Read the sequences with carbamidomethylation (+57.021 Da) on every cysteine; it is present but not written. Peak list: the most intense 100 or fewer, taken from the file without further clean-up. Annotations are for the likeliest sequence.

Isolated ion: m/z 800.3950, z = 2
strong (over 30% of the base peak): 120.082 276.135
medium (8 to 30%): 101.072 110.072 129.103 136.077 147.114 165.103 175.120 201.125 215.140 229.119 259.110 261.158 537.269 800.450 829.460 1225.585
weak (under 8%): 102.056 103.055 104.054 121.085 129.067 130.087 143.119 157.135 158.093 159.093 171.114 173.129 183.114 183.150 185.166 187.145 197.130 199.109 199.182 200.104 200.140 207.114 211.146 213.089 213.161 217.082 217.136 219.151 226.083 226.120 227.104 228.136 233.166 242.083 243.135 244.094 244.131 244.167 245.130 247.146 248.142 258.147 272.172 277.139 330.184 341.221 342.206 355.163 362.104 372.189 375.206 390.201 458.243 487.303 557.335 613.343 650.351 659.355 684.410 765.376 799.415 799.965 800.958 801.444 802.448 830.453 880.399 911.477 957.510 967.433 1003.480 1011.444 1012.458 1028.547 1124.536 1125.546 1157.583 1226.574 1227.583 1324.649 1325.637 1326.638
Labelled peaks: y1 = 147.114; y2 = 261.158; y3 = 390.201; y4 = 537.269; y5 = 650.351; y6 = 765.376; y7 = 880.399; y8 = 1011.444; y9 = 1124.536; y10 = 1225.585; y11 = 1324.649; b2 = 276.135; b3 = 375.206; y1-H2O = 129.103; y1-NH3 = 130.087; y2-NH3 = 244.131; y3-H2O = 372.189; b2-NH3 = 259.110; b4-H2O = 458.243; a2 = 248.142; internal MDD = 362.104; imm. Q = 101.072; imm. E = 102.056; imm. M = 104.054; imm. F = 120.082; imm. F M+1 = 121.085; b2 M+1 = 277.139; y9 M+1 = 1125.546
Match: FQVTLMDDLFENK, high, 99%
Modifications: none
Chemical formula: C72H110N16O23S
Mass error: +6.5 ppm
Intensity explained: 45%
Neutral mass: 1598.775 Da
Stretches of unproven order: F1-Q2

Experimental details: The sample originates from Candida albicans. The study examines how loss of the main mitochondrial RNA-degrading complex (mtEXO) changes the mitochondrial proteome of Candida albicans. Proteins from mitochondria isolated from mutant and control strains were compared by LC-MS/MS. The digest was prepared with trypsin. Fragmentation by HCD; spectra measured on LTQ Orbitrap Elite.